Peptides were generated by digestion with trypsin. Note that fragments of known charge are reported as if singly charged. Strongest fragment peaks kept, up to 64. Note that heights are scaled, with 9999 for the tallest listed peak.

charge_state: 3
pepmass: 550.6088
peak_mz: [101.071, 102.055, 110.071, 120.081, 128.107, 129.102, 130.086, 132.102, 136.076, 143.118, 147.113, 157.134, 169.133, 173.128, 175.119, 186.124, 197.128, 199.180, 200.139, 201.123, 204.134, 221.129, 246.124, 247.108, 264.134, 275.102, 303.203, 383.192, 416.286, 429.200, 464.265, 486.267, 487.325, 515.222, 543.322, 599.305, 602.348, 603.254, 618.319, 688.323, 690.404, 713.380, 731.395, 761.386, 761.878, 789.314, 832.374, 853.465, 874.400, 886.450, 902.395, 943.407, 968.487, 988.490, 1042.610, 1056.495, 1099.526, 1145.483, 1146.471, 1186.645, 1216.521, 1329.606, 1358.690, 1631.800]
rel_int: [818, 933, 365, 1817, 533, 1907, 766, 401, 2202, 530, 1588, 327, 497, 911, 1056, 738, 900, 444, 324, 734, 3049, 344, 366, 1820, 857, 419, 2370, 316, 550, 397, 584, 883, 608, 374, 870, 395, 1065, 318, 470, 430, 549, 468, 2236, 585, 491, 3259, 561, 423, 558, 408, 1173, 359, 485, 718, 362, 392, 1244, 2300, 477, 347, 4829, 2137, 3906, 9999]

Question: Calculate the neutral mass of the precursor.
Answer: The m/z less the proton mass (1.00728), all multiplied by 3, is 1648.805 Da.

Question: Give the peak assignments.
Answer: 147.113: y1 +K, 204.134: y2 +G, 303.203: y3 +V, 416.286: y4 +I, 487.325: y5 +A, 602.348: y6 +D, 731.395: y7 +E, 1186.645: y11, 1358.690: y13 +GD, 761.386: y14^2 +Y, 129.102: y1-18, 130.086: y1-17, 186.124: y2-18, 713.380: y7-18, 275.102: b2-17, 603.254: b5-17, 789.314: b7-17, 902.395: b8-17, 1145.483: b10-18, 1146.471: b10-17, 1216.521: b11-18, 1329.606: b12-18, 101.071: a1, 264.134: a2, 429.200: EGIE internal, 102.055: immonium E, 136.076: immonium Y

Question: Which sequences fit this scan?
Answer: QYGDREGIEDAIVGK - 99%

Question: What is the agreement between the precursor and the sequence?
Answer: With a calculated m/z of 550.6092, the error comes to -0.7 ppm.

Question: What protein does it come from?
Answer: Crooked neck-like protein 1 (LOC104236701, A0A1U7XDP4, Nicotiana sylvestris), residues 309 to 323 (shared; other genes: 2).

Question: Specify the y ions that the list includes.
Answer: y1, y2, y3, y4, y5, y6, y7, y11, y13 and y14.